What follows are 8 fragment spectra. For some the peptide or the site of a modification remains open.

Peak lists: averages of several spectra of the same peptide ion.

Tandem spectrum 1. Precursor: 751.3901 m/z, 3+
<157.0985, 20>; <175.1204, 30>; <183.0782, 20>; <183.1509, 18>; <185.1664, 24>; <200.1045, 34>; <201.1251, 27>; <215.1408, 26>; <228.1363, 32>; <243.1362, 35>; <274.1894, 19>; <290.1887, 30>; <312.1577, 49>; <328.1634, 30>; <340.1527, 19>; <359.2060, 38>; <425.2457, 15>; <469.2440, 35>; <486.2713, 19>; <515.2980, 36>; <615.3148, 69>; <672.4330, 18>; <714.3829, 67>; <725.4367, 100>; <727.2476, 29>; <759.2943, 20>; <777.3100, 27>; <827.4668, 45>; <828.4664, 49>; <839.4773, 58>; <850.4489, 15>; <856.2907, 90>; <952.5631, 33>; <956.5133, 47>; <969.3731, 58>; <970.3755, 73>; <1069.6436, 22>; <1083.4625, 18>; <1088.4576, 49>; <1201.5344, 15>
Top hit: PYDENGTPVDIVLNPLGVPSR, fairly high, 90%
Modifications: none
Intensity explained: 32%
Cleavages seen: 9 of 20
Taxon: Escherichia coli
Residues whose order the peaks leave open: P1-T7, P8-D10, P15-L16, G17-V18, P19-S20
Interpreted peaks:
<157.0985, 20> = ?; <175.1204, 30> = y1; <183.0782, 20> = ?; <183.1509, 18> = ?; <185.1664, 24> = ?; <200.1045, 34> = ?; <201.1251, 27> = ?; <215.1408, 26> = ?; <228.1363, 32> = ?; <243.1362, 35> = ?; <274.1894, 19> = ?; <290.1887, 30> = ?; <312.1577, 49> = PVD internal; <328.1634, 30> = ?; <340.1527, 19> = ?; <359.2060, 38> = y3; <425.2457, 15> = PVDI internal; <469.2440, 35> = ?; <486.2713, 19> = ?; <515.2980, 36> = y5; <615.3148, 69> = ?; <672.4330, 18> = ?; <714.3829, 67> = ?; <725.4367, 100> = y7; <727.2476, 29> = ?; <759.2943, 20> = b7-18; <777.3100, 27> = b7; <827.4668, 45> = ?; <828.4664, 49> = ?; <839.4773, 58> = y8; <850.4489, 15> = ?; <856.2907, 90> = ?; <952.5631, 33> = y9; <956.5133, 47> = ?; <969.3731, 58> = ?; <970.3755, 73> = ?; <1069.6436, 22> = ?; <1083.4625, 18> = ?; <1088.4576, 49> = b10; <1201.5344, 15> = b11

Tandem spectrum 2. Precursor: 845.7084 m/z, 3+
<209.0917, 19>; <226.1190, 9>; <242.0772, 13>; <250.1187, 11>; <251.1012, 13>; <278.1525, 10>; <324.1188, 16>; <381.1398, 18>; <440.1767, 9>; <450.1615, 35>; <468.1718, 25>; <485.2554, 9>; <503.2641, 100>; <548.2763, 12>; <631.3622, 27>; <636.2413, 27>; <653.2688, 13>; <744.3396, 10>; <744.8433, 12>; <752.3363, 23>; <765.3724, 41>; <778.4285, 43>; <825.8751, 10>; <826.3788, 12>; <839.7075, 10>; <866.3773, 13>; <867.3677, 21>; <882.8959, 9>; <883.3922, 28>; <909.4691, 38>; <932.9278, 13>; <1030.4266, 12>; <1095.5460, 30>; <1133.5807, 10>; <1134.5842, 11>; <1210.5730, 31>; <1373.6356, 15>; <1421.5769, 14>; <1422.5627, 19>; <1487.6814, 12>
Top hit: QPDGSWVN(deam)YNYDWMFKPGAMK, medium, 75% / QPDGSWVNYN(deam)YDWMFKPGAMK, very low, 20%
The doubt is over which residue is modified.
Taxon: Escherichia coli
Interpreted peaks (best match):
<209.0917, 19> = b2-17; <226.1190, 9> = b2; <242.0772, 13> = ?; <250.1187, 11> = ?; <251.1012, 13> = ?; <278.1525, 10> = y2; <324.1188, 16> = b3-17; <381.1398, 18> = b4-17; <440.1767, 9> = ?; <450.1615, 35> = ?; <468.1718, 25> = b5-17; <485.2554, 9> = ?; <503.2641, 100> = y5; <548.2763, 12> = y9^2+; <631.3622, 27> = y6; <636.2413, 27> = ?; <653.2688, 13> = b6-18; <744.3396, 10> = y12^2+; <744.8433, 12> = y12^2+ isotope; <752.3363, 23> = b7-18; <765.3724, 41> = ?; <778.4285, 43> = y7; <825.8751, 10> = y13^2+; <826.3788, 12> = y13^2+ isotope; <839.7075, 10> = p-18^3+; <866.3773, 13> = ?; <867.3677, 21> = b8-18; <882.8959, 9> = ?; <883.3922, 28> = y14^2+; <909.4691, 38> = y8; <932.9278, 13> = y15^2+; <1030.4266, 12> = b9-18; <1095.5460, 30> = y9; <1133.5807, 10> = ?; <1134.5842, 11> = ?; <1210.5730, 31> = y10; <1373.6356, 15> = y11; <1421.5769, 14> = ?; <1422.5627, 19> = b12-18; <1487.6814, 12> = y12

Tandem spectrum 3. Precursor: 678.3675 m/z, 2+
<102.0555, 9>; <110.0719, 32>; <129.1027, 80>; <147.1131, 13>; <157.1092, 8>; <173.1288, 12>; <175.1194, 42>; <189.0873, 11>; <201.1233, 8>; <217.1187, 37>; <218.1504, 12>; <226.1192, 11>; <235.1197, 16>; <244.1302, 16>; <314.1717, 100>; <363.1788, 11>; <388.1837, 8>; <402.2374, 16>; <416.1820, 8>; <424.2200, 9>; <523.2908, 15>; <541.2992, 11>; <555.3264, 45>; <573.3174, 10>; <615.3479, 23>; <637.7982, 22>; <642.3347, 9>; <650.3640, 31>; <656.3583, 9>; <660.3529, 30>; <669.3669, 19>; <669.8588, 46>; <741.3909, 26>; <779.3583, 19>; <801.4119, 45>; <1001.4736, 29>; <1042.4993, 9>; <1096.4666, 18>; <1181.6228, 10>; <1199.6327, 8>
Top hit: RAVIDGEPITER, fairly high, 90%
Modifications: none
Intensity explained: 32%
Cleavages seen: 4 of 11
Taxon: Escherichia coli
Residues whose order the peaks leave open: A2-D5, G6-E7, P8-E11
Interpreted peaks:
<102.0555, 9> = E immonium; <110.0719, 32> = ?; <129.1027, 80> = ?; <147.1131, 13> = ?; <157.1092, 8> = y1-18; <173.1288, 12> = ?; <175.1194, 42> = y1; <189.0873, 11> = ?; <201.1233, 8> = ?; <217.1187, 37> = ?; <218.1504, 12> = ?; <226.1192, 11> = ?; <235.1197, 16> = ?; <244.1302, 16> = ?; <314.1717, 100> = ?; <363.1788, 11> = ?; <388.1837, 8> = y3-17; <402.2374, 16> = ?; <416.1820, 8> = ?; <424.2200, 9> = ?; <523.2908, 15> = ?; <541.2992, 11> = ?; <555.3264, 45> = b5; <573.3174, 10> = ?; <615.3479, 23> = y5; <637.7982, 22> = ?; <642.3347, 9> = ?; <650.3640, 31> = ?; <656.3583, 9> = ?; <660.3529, 30> = ?; <669.3669, 19> = p-18^2+; <669.8588, 46> = p-17^2+; <741.3909, 26> = b7; <779.3583, 19> = ?; <801.4119, 45> = y7; <1001.4736, 29> = ?; <1042.4993, 9> = ?; <1096.4666, 18> = ?; <1181.6228, 10> = b11; <1199.6327, 8> = y11

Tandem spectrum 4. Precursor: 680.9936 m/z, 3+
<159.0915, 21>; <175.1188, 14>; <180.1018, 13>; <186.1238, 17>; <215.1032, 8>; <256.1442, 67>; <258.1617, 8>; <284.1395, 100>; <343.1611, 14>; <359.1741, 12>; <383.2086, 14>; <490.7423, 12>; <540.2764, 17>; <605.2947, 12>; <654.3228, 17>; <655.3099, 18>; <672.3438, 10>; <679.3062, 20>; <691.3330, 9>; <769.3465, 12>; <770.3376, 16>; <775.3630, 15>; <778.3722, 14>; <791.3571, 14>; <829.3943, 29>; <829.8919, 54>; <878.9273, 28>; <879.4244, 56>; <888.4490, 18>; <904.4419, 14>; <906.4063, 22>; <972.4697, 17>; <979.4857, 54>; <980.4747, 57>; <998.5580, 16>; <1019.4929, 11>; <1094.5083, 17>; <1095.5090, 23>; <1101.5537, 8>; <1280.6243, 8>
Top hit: PWVGGYTGKDPLDN(deam)TYTR, high, 99%
Modifications: deamidation on N14
Intensity explained: 58%
Cleavages seen: 11 of 17
Taxon: Escherichia coli
Residues whose order the peaks leave open: G4-Y6, G8-K9, P11-L12, T15-T17
Interpreted peaks:
<159.0915, 21> = W immonium; <175.1188, 14> = y1; <180.1018, 13> = ?; <186.1238, 17> = GK internal; <215.1032, 8> = ?; <256.1442, 67> = a2; <258.1617, 8> = y2-18; <284.1395, 100> = b2; <343.1611, 14> = ?; <359.1741, 12> = ?; <383.2086, 14> = b3; <490.7423, 12> = y8^2+; <540.2764, 17> = y4; <605.2947, 12> = ?; <654.3228, 17> = ?; <655.3099, 18> = y5; <672.3438, 10> = ?; <679.3062, 20> = ?; <691.3330, 9> = y12^2+; <769.3465, 12> = ?; <770.3376, 16> = y6; <775.3630, 15> = ?; <778.3722, 14> = ?; <791.3571, 14> = ?; <829.3943, 29> = ?; <829.8919, 54> = y15^2+; <878.9273, 28> = ?; <879.4244, 56> = y16^2+; <888.4490, 18> = ?; <904.4419, 14> = ?; <906.4063, 22> = ?; <972.4697, 17> = y17^2+; <979.4857, 54> = ?; <980.4747, 57> = y8; <998.5580, 16> = ?; <1019.4929, 11> = ?; <1094.5083, 17> = ?; <1095.5090, 23> = y9; <1101.5537, 8> = ?; <1280.6243, 8> = y11

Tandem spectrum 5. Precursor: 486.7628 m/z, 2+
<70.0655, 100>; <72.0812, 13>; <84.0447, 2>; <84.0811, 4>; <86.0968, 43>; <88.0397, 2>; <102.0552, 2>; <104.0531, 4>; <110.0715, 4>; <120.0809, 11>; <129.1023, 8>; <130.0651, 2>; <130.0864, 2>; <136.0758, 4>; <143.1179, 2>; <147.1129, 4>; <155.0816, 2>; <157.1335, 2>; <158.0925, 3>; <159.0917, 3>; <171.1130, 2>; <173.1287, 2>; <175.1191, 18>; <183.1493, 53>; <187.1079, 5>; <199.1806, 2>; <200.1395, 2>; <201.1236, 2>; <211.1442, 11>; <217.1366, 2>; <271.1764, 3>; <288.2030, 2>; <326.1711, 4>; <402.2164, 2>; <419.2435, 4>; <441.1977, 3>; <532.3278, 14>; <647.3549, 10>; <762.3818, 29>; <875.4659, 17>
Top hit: PLDDIMLR, high, 99%
Modifications: none
Intensity explained: 80%
Cleavages seen: 7 of 7
Taxon: Escherichia coli
Residues whose order the peaks leave open: none
Interpreted peaks:
<70.0655, 100> = P immonium; <72.0812, 13> = ?; <84.0447, 2> = ?; <84.0811, 4> = ?; <86.0968, 43> = L/I immonium; <88.0397, 2> = D immonium; <102.0552, 2> = ?; <104.0531, 4> = M immonium; <110.0715, 4> = ?; <120.0809, 11> = ?; <129.1023, 8> = ?; <130.0651, 2> = ?; <130.0864, 2> = ?; <136.0758, 4> = ?; <143.1179, 2> = ?; <147.1129, 4> = ?; <155.0816, 2> = ?; <157.1335, 2> = ?; <158.0925, 3> = y1-17; <159.0917, 3> = ?; <171.1130, 2> = ?; <173.1287, 2> = ?; <175.1191, 18> = y1; <183.1493, 53> = a2; <187.1079, 5> = ?; <199.1806, 2> = ?; <200.1395, 2> = ?; <201.1236, 2> = ?; <211.1442, 11> = b2; <217.1366, 2> = ?; <271.1764, 3> = y2-17; <288.2030, 2> = y2; <326.1711, 4> = b3; <402.2164, 2> = y3-17; <419.2435, 4> = y3; <441.1977, 3> = b4; <532.3278, 14> = y4; <647.3549, 10> = y5; <762.3818, 29> = y6; <875.4659, 17> = y7

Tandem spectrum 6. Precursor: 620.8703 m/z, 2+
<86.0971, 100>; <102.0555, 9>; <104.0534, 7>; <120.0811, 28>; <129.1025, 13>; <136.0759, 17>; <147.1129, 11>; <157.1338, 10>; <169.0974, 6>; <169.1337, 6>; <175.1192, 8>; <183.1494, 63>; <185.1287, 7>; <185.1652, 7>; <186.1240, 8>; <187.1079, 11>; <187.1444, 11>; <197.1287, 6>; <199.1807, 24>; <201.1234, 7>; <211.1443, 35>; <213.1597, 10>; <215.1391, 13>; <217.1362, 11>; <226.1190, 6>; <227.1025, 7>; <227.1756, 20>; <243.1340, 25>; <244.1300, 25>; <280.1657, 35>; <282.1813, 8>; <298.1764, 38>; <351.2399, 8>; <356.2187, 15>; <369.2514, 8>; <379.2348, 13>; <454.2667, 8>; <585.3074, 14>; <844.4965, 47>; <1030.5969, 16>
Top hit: PLSVPALTAMIK, fairly high, 90%
Modifications: none
Intensity explained: 67%
Cleavages seen: 4 of 11
Taxon: Escherichia coli
Residues whose order the peaks leave open: P1-L2, P5-I11
Interpreted peaks:
<86.0971, 100> = L/I immonium; <102.0555, 9> = ?; <104.0534, 7> = M immonium; <120.0811, 28> = ?; <129.1025, 13> = y1-18; <136.0759, 17> = ?; <147.1129, 11> = y1; <157.1338, 10> = AL-28 internal; <169.0974, 6> = PA internal; <169.1337, 6> = VP-28 internal; <175.1192, 8> = ?; <183.1494, 63> = a2; <185.1287, 7> = AL internal; <185.1652, 7> = ?; <186.1240, 8> = ?; <187.1079, 11> = SV internal; <187.1444, 11> = LT-28 internal; <197.1287, 6> = VP internal; <199.1807, 24> = ?; <201.1234, 7> = LS internal; <211.1443, 35> = b2; <213.1597, 10> = ?; <215.1391, 13> = LT internal; <217.1362, 11> = ?; <226.1190, 6> = ?; <227.1025, 7> = ?; <227.1756, 20> = ?; <243.1340, 25> = ?; <244.1300, 25> = ?; <280.1657, 35> = b3-18; <282.1813, 8> = PAL internal; <298.1764, 38> = b3; <351.2399, 8> = ?; <356.2187, 15> = ?; <369.2514, 8> = ?; <379.2348, 13> = b4-18; <454.2667, 8> = PALTA internal; <585.3074, 14> = PALTAM internal; <844.4965, 47> = y8; <1030.5969, 16> = y10

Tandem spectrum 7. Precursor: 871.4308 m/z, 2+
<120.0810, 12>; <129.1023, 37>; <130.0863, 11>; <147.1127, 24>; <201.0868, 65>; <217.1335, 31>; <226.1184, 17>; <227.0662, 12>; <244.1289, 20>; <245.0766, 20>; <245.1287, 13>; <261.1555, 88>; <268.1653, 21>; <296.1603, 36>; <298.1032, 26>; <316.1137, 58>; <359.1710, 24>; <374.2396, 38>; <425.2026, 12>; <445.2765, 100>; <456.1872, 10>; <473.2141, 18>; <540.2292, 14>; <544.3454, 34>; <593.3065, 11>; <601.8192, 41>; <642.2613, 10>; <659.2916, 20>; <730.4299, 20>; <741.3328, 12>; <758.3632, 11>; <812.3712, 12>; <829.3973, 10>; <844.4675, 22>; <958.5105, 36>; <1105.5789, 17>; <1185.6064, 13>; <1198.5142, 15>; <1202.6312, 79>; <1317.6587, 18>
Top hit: Q(pyro)LAEDPFNNWVALNK, high, 99%
Modifications: cyclisation to pyroglutamate on Q1
Intensity explained: 94%
Cleavages seen: 12 of 14
Taxon: Escherichia coli
Residues whose order the peaks leave open: Q1-A3
Interpreted peaks:
<120.0810, 12> = F immonium; <129.1023, 37> = y1-18; <130.0863, 11> = y1-17; <147.1127, 24> = y1; <201.0868, 65> = AE internal; <217.1335, 31> = PF-28 internal; <226.1184, 17> = ?; <227.0662, 12> = ED-18 internal; <244.1289, 20> = y2-17; <245.0766, 20> = ED internal; <245.1287, 13> = PF internal; <261.1555, 88> = y2; <268.1653, 21> = a3; <296.1603, 36> = b3; <298.1032, 26> = AED-18 internal; <316.1137, 58> = AED internal; <359.1710, 24> = PFN internal; <374.2396, 38> = y3; <425.2026, 12> = b4; <445.2765, 100> = y4; <456.1872, 10> = ?; <473.2141, 18> = PFNN internal; <540.2292, 14> = b5; <544.3454, 34> = y5; <593.3065, 11> = y10-17^2+; <601.8192, 41> = y10^2+; <642.2613, 10> = ?; <659.2916, 20> = PFNNW internal; <730.4299, 20> = y6; <741.3328, 12> = ?; <758.3632, 11> = PFNNWV internal; <812.3712, 12> = ?; <829.3973, 10> = ?; <844.4675, 22> = y7; <958.5105, 36> = y8; <1105.5789, 17> = y9; <1185.6064, 13> = y10-17; <1198.5142, 15> = b10; <1202.6312, 79> = y10; <1317.6587, 18> = y11

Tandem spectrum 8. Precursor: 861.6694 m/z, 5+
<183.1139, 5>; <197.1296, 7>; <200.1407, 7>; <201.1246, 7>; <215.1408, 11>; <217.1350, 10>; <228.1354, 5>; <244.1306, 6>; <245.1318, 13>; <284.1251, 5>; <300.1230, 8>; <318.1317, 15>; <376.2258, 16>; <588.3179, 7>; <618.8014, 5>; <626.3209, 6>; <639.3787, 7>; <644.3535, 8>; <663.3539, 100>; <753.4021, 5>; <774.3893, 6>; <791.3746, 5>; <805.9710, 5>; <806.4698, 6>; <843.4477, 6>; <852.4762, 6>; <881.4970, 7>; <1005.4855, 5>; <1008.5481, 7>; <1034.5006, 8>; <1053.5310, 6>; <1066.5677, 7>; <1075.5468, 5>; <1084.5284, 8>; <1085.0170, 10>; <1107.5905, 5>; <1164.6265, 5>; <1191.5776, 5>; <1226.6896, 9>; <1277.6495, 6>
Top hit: QVDLIIHGGYLGQKPTTVIDLTDDTPVVVREGVGDVKPFL, low, 60%
Interpreted peaks:
<183.1139, 5> = ?; <197.1296, 7> = ?; <200.1407, 7> = a2; <201.1246, 7> = ?; <215.1408, 11> = ?; <217.1350, 10> = ?; <228.1354, 5> = b2; <244.1306, 6> = ?; <245.1318, 13> = ?; <284.1251, 5> = ?; <300.1230, 8> = ?; <318.1317, 15> = ?; <376.2258, 16> = y3; <588.3179, 7> = ?; <618.8014, 5> = ?; <626.3209, 6> = ?; <639.3787, 7> = ?; <644.3535, 8> = ?; <663.3539, 100> = ?; <753.4021, 5> = b14-17^2+; <774.3893, 6> = ?; <791.3746, 5> = ?; <805.9710, 5> = y15^2+; <806.4698, 6> = y15^2+ isotope; <843.4477, 6> = ?; <852.4762, 6> = b16-17^2+; <881.4970, 7> = ?; <1005.4855, 5> = ?; <1008.5481, 7> = b19-18^2+; <1034.5006, 8> = ?; <1053.5310, 6> = ?; <1066.5677, 7> = b20-17^2+; <1075.5468, 5> = ?; <1084.5284, 8> = ?; <1085.0170, 10> = ?; <1107.5905, 5> = ?; <1164.6265, 5> = ?; <1191.5776, 5> = ?; <1226.6896, 9> = ?; <1277.6495, 6> = ?

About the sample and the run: Biological source: Escherichia coli. Which fragmentation method? HCD.